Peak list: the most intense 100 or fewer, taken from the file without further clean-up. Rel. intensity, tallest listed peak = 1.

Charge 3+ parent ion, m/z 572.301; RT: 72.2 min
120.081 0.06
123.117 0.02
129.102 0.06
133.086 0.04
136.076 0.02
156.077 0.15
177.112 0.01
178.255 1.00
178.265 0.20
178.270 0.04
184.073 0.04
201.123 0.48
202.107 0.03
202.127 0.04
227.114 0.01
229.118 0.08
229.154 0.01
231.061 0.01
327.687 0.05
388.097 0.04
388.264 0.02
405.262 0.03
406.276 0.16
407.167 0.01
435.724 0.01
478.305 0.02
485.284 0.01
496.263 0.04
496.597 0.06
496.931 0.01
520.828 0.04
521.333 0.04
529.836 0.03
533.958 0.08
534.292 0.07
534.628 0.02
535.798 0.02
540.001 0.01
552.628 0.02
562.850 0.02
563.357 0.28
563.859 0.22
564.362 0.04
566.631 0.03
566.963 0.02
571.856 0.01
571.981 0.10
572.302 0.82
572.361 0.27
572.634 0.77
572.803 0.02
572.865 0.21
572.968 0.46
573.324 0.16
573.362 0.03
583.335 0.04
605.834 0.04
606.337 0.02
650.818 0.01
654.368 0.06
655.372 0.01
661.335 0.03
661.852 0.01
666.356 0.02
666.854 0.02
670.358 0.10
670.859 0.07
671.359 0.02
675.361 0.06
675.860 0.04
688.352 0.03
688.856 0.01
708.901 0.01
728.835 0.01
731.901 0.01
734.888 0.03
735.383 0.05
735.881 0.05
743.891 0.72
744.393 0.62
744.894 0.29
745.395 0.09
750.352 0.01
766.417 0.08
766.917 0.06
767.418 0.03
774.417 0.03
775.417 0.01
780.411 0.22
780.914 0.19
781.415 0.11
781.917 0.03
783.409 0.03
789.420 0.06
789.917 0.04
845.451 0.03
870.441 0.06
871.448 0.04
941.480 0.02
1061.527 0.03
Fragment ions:
572.302	p^3+
572.634	p^3+ 13C
743.891	y13^2+
744.393	y13^2+ 13C
201.123	a2
572.968	p^3+ 13C2
744.894	y13^2+ 13C2
780.411	b14^2+
780.914	b14^2+ 13C
156.077	y1
781.415	b14^2+ 13C2
670.358	y12^2+
745.395	y13^2+ 13C3
533.958	y14^3+
229.118	b2
670.859	y12^2+ 13C
534.292	y14^3+ 13C
654.368	y6
870.441	y8
120.081	imm(F)
496.597	y13^3+ 13C
735.383	y13-NH3^2+
735.881	y13-NH3^2+ 13C
327.687	y6^2+
496.263	y13^3+
871.448	y8 13C
605.834	y11^2+
202.127	a2 13C
583.335	y5
1061.527	b9
734.888	y13-H2O^2+
783.409	y7
781.917	b14^2+ 13C3
774.417	b6
845.451	b7
688.352	b12^2+
661.335	b5
534.628	y14^3+ 13C2
671.359	y12^2+ 13C2
606.337	y11^2+ 13C
941.480	y9
435.724	y8^2+
496.931	y13^3+ 13C2
655.372	y6 13C
775.417	b6 13C
688.856	b12^2+ 13C
227.114	y2
Assignment: DIFERIASEASRLAH (confidence 0.99)
Molecular formula: C74H119N23O24
Bonds covered: 13 of 14
Measured neutral mass: 1713.881 Da
Residues the ladder does not order: S11-R12

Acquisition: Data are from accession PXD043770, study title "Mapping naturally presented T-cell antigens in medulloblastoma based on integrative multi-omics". Taxon: Homo sapiens. Immunopeptidomics atlas of medulloblastoma: HLA class I and class II peptides were immunoprecipitated from tumors of patients and sequenced by LC-MS/MS to find tumor-associated antigens, compared against a benign immunopeptidome database and integrated with transcriptomic and epigenetic data. Each tumor gives HLA class I and, for some, class II eluates, often with repeated injections. Experimental condition: material: brain tumor tissue; clinical group: medulloblastoma; extract: HLA class II immunoprecipitation (Tü39 and L243). Keep in mind that nobody digested this sample with a protease before measuring it. The instrument was Orbitrap Fusion Lumos, and the fragmentation method was HCD.